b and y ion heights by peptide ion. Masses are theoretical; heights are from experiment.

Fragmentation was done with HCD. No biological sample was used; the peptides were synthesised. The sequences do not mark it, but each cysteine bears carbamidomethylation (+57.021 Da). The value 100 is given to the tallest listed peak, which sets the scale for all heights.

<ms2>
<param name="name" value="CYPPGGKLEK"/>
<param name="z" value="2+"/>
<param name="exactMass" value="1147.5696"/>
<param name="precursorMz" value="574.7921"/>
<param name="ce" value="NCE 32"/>
<MZ>147.113 324.101 364.719 413.245 421.154 631.377 728.430 825.483 1002.471</MZ>
<height>9.2 22.3 7.0 71.2 3.6 3.6 25.0 100.0 2.8</height>
<annotation>"y1" "b2" "y7++" "y8++" "b3" "y6" "y7" "y8" "b9"</annotation>
</ms2>

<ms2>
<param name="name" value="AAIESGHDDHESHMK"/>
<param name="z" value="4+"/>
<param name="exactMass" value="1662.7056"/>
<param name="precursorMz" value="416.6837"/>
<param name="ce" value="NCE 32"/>
<MZ>143.081 147.113 256.166 278.153 379.158 384.677 398.165 415.212 427.176 442.190 470.190 499.703 502.244 568.233 596.744 631.287 640.260 704.781 768.346 883.373 998.400 1135.458 1192.480</MZ>
<height>55.4 53.0 3.7 68.7 5.3 10.9 5.5 21.6 13.7 10.2 2.1 8.4 41.6 49.0 38.1 35.6 100.0 62.7 29.2 21.0 37.9 3.2 2.1</height>
<annotation>"b2" "y1" "b3" "y2" "y9+++" "y6++" "y10+++" "y3" "y11+++" "y7++" "y12+++" "y8++" "y4" "y9++" "y10++" "y5" "y11++" "y12++" "y6" "y7" "y8" "y9" "y10"</annotation>
</ms2>

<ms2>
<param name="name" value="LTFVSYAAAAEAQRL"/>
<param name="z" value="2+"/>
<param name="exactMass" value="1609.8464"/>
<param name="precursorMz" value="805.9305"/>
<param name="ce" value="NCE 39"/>
<MZ>215.139 288.203 362.207 416.262 461.276 487.299 548.308 616.341 687.378 758.416 829.453 900.490 1063.553 1150.585 1249.654 1396.722 1497.770</MZ>
<height>26.8 10.1 5.7 8.2 3.0 43.5 1.9 18.9 30.1 42.3 62.3 71.2 42.3 100.0 26.7 12.1 1.6</height>
<annotation>"b2" "y2" "b3" "y3" "b4" "y4" "b5" "y5" "y6" "y7" "y8" "y9" "y10" "y11" "y12" "y13" "y14"</annotation>
</ms2>

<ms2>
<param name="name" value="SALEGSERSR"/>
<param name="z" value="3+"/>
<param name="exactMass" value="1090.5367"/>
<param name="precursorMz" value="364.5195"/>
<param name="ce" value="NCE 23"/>
<MZ>159.076 175.119 262.151 272.160 317.667 346.178 401.203 410.699 458.225 459.220 467.241 502.760 691.348</MZ>
<height>10.9 1.3 0.4 1.5 0.5 15.7 0.5 33.8 1.2 0.6 100.0 14.7 0.5</height>
<annotation>"b2" "y1" "y2" "b3" "y5++" "y6++" "b4" "y7++" "b5" "b9++" "y8++" "y9++" "y6"</annotation>
</ms2>

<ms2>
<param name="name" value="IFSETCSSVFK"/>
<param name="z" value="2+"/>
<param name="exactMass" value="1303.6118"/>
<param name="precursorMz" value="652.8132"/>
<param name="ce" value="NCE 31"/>
<MZ>147.113 261.160 294.181 348.192 393.250 414.700 480.282 522.737 567.314 596.271 727.344 828.392 957.435 1044.467 1191.535</MZ>
<height>6.1 28.1 10.5 4.1 3.9 0.6 5.7 1.0 8.7 2.9 13.2 25.6 15.7 100.0 20.2</height>
<annotation>"y1" "b2" "y2" "b3" "y3" "y7++" "y4" "y9++" "y5" "y10++" "y6" "y7" "y8" "y9" "y10"</annotation>
</ms2>

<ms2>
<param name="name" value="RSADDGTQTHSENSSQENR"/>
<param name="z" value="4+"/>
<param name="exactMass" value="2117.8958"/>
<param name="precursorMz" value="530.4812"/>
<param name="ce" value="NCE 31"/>
<MZ>175.119 273.119 273.635 289.162 301.630 315.178 317.151 352.154 360.667 418.204 430.204 496.210 535.237 545.231 546.263 578.753 594.255 602.249 602.253 633.295 643.274 644.779 700.295 703.301 708.809 720.327 743.811 759.332 787.327 787.843 831.359 932.407</MZ>
<height>6.1 3.3 7.3 25.3 2.7 4.5 5.5 7.4 2.1 64.1 13.3 9.8 9.1 20.0 100.0 8.9 2.7 23.5 23.5 31.6 31.9 5.6 79.1 8.9 4.6 6.5 35.8 1.9 4.2 5.4 3.8 3.6</height>
<annotation>"y1" "b5++" "y4++" "y2" "b6++" "b3" "y5++" "b7++" "y6++" "y3" "b4" "b14+++" "b10++" "b5" "y4" "b11++" "y10++" "y16+++" "b6" "y5" "b12++" "y11++" "b13++" "b7" "y12++" "y6" "b14++" "y13++" "b15++" "y14++" "b8" "b9"</annotation>
</ms2>

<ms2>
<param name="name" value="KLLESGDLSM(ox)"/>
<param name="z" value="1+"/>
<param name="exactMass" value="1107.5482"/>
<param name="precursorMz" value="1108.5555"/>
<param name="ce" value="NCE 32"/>
<MZ>166.053 242.186 253.085 355.270 366.169 484.313 571.345 625.250 628.366 743.393 754.292 856.477 943.509</MZ>
<height>7.1 3.9 28.0 19.1 7.4 37.0 21.5 11.8 13.2 100.0 8.0 74.2 44.3</height>
<annotation>"y1" "b2" "y2" "b3" "y3" "b4" "b5" "y6" "b6" "b7" "y7" "b8" "b9"</annotation>
</ms2>

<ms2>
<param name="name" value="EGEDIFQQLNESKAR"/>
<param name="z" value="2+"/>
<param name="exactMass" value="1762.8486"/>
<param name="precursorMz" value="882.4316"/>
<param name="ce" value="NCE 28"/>
<MZ>175.119 187.071 246.156 316.114 374.251 431.141 461.283 537.289 544.225 590.326 610.823 667.365 691.293 704.369 724.878 789.400 817.453 817.910 819.352 945.511 947.411 1060.495 1073.570 1174.537 1220.638 1303.580 1333.722 1390.612 1448.749 1589.744</MZ>
<height>12.4 2.6 14.3 5.9 8.3 33.9 23.6 5.1 21.4 12.7 28.9 38.8 12.2 43.3 23.5 9.4 47.0 18.2 9.2 66.2 6.7 6.3 76.8 1.5 100.0 3.2 9.2 1.3 4.1 3.1</height>
<annotation>"y1" "b2" "y2" "b3" "y3" "b4" "y4" "y9++" "b5" "y5" "y10++" "y11++" "b6" "y6" "y12++" "y13++" "y7" "y14++" "b7" "y8" "b8" "b9" "y9" "b10" "y10" "b11" "y11" "b12" "y12" "b14"</annotation>
</ms2>

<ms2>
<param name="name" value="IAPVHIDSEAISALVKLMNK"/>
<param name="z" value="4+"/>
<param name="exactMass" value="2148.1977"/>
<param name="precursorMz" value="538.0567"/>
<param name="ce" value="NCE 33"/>
<MZ>131.081 147.113 185.128 261.156 366.725 392.196 423.267 458.786 502.302 505.280 517.269 518.309 558.844 590.326 594.363 623.349 633.375 655.699 679.378 702.400 732.444 746.420 758.922 759.913 816.455 845.528 884.985 916.565 962.494 1003.597 1033.531 1116.681 1233.647</MZ>
<height>2.7 36.7 100.0 36.7 5.2 17.2 21.6 21.2 65.3 49.5 4.8 11.9 29.7 71.7 21.2 11.1 69.4 66.3 29.2 41.5 83.5 3.8 15.9 20.5 24.6 51.8 34.8 37.2 20.6 84.7 10.6 12.4 4.6</height>
<annotation>"y2++" "y1" "b2" "y2" "y6++" "y3" "y7++" "y8++" "y9++" "y4" "b10++" "b5" "y10++" "y16+++" "y11++" "y17+++" "y5" "y18+++" "y19+++" "y13++" "y6" "b7" "b15++" "y14++" "y15++" "y7" "y16++" "y8" "b9" "y9" "b10" "y10" "b12"</annotation>
</ms2>

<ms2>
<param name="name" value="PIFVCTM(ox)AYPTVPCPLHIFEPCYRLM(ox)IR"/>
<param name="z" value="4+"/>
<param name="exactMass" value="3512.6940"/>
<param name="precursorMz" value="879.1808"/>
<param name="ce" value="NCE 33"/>
<MZ>175.119 211.144 288.203 358.213 457.281 505.260 550.946 562.789 617.312 627.310 674.335 700.844 706.686 718.359 757.386 825.916 865.395 882.458 930.984 936.432 966.471 1027.518 1059.526 1124.570 1159.584 1208.110</MZ>
<height>46.2 82.2 12.4 57.8 18.7 5.1 11.5 16.9 11.4 5.9 15.5 14.5 11.2 18.9 14.6 13.4 8.9 8.3 24.8 20.3 7.6 100.0 52.3 12.0 8.4 18.0</height>
<annotation>"y1" "b2" "y2" "b3" "b4" "y11+++" "y12+++" "y8++" "b5" "y9++" "y15+++" "y10++" "y16+++" "b6" "y11++" "y12++" "b7" "y13++" "y14++" "b8" "y23+++" "y7" "y16++" "y8" "y18++" "y19++"</annotation>
</ms2>

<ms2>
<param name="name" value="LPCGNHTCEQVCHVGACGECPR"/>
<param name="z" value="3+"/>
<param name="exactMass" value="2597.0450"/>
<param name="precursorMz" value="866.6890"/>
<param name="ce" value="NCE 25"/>
<MZ>272.172 571.745 599.242 648.777 651.760 701.295 765.324 778.297 797.321 846.856 849.334 906.356 910.885 1005.424 1028.914 1083.932 1142.483 1163.948 1194.461 1302.514</MZ>
<height>10.5 22.3 11.2 10.5 7.4 8.5 19.7 10.7 61.6 56.9 17.3 100.0 14.9 40.2 9.5 11.7 14.1 10.2 15.2 12.8</height>
<annotation>"y2" "y10++" "b10++" "b11++" "y11++" "y12++" "y13++" "y6" "b13++" "b14++" "y7" "y8" "b16++" "y9" "y17++" "b19++" "y10" "b20++" "y20++" "y11"</annotation>
</ms2>